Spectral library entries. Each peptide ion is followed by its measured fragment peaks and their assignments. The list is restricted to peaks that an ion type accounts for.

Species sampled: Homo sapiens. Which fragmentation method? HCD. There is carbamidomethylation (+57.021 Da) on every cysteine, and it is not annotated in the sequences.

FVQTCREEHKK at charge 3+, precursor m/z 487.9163
<peaks>
ion 101.07: 3 imm(Q)
ion 110.07: 5 imm(H)
ion 120.08: 100 imm(F)
ion 129.10: 15 y1-H2O
ion 130.09: 4 y1-NH3
ion 147.11: 8 y1
ion 219.15: 63 a2
ion 247.15: 9 b2
ion 257.20: 1 y2-H2O
ion 266.16: 3 HK internal
ion 275.21: 7 y2
ion 412.27: 4 y3
ion 493.75: 3 y7(2+)
ion 544.27: 15 y8(2+)
ion 599.30: 15 y9-H2O(2+)
ion 599.79: 25 y9-NH3(2+)
ion 608.30: 69 y9(2+)
ion 648.83: 3 y10-H2O(2+)
ion 649.33: 4 y10-NH3(2+)
ion 657.84: 24 y10(2+)
</peaks>
Confidence in the match: 0.99

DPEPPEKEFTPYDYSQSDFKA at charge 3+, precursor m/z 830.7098
<peaks>
ion 120.08: 8 imm(F)
ion 136.08: 10 imm(Y)
ion 185.09: 13 a2
ion 195.08: 6 b2-H2O
ion 213.09: 38 b2
ion 218.15: 11 y2
ion 227.10: 12 PE internal
ion 324.12: 10 b3-H2O
ion 342.13: 59 b3
ion 365.22: 10 y3
ion 376.15: 31 PYD internal
ion 452.25: 10 PPEK internal
ion 567.27: 12 y5
ion 660.79: 45 y11(2+)
ion 782.38: 27 y7
ion 945.43: 17 y8
ion 1060.45: 37 y9
ion 1074.99: 100 y18(2+)
ion 1170.54: 25 b10
ion 1223.53: 17 y10
ion 1320.57: 45 y11
</peaks>
Confidence in the match: 0.90

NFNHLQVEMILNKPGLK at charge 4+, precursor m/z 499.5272
<peaks>
ion 110.07: 14 imm(H)
ion 120.08: 37 imm(F)
ion 129.10: 39 y1-H2O
ion 130.09: 17 y1-NH3
ion 147.11: 21 y1
ion 234.12: 23 a2
ion 260.20: 8 y2
ion 268.17: 10 PGL internal
ion 305.14: 7 b5-NH3(2+)
ion 317.22: 9 y3
ion 328.71: 7 y6(2+)
ion 360.16: 7 VEM internal
ion 365.20: 7 NHL internal
ion 374.17: 8 EMI internal
ion 385.25: 21 y7(2+)
ion 396.26: 11 y4-H2O
ion 414.27: 100 y4
ion 441.80: 13 y8(2+)
ion 507.32: 11 y9(2+)
ion 542.38: 25 y5
ion 562.84: 9 y10-H2O(2+)
ion 571.84: 7 y10(2+)
</peaks>
Confidence in the match: 0.99

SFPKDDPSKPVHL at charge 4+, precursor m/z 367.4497
<peaks>
ion 110.07: 23 imm(H)
ion 120.08: 62 imm(F)
ion 132.10: 21 y1
ion 157.10: 4 PS-CO internal
ion 169.13: 23 PV-CO internal
ion 185.09: 5 PS internal
ion 197.13: 15 PV internal
ion 207.11: 100 a2
ion 216.14: 4 SK internal
ion 226.16: 8 PK internal
ion 233.15: 7 y4(2+)
ion 235.11: 6 b2
ion 251.15: 4 y2-H2O
ion 269.16: 20 y2
ion 313.19: 4 PSK internal
ion 334.19: 5 PVH internal
ion 341.18: 5 PKD internal
ion 359.16: 6 KDD internal
ion 389.24: 26 y7(2+)
ion 411.56: 15 y11(3+)
ion 456.21: 24 PKDD internal
ion 465.29: 18 y4
ion 504.26: 3 y9(2+)
ion 568.31: 8 y10(2+)
ion 593.38: 4 y5
ion 640.30: 3 PKDDPS internal
ion 646.37: 4 PSKPVH internal
ion 680.42: 6 y6
ion 777.47: 4 y7
</peaks>
Confidence in the match: 0.99